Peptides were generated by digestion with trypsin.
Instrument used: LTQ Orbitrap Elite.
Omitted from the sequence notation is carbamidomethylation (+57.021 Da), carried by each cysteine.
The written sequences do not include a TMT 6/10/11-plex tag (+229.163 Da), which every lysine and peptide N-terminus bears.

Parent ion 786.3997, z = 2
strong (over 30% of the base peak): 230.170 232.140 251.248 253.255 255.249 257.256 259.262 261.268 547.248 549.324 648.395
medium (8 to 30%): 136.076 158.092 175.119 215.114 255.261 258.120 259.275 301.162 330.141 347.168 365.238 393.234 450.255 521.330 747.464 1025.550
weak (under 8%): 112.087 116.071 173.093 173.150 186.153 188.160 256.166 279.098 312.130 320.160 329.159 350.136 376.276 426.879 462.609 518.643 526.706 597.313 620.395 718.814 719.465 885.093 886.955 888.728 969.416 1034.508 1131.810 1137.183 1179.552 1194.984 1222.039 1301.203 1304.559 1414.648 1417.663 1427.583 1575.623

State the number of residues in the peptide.
Peptide length = 12 residues.

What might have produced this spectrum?
YGVVVYDAEN(deam)GR, high

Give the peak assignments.
ion	m/z
y1	175.119
y2	232.140
y3	347.168
y5	547.248
b1	393.234
b2	450.255
b3	549.324
b4	648.395
b5	747.464
b7	1025.550
y1-NH3	158.092
y2-NH3	215.114
y3-H2O	329.159
y3-NH3	330.141
a1	365.238
a3	521.330
a4	620.395
a5	719.465
internal GVV	256.166
internal YD	279.098
internal YDA	350.136
imm R-NH3	112.087
imm Y	136.076
tag ion	230.170

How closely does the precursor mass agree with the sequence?
Calc. m/z 786.3988, error +1.2 ppm.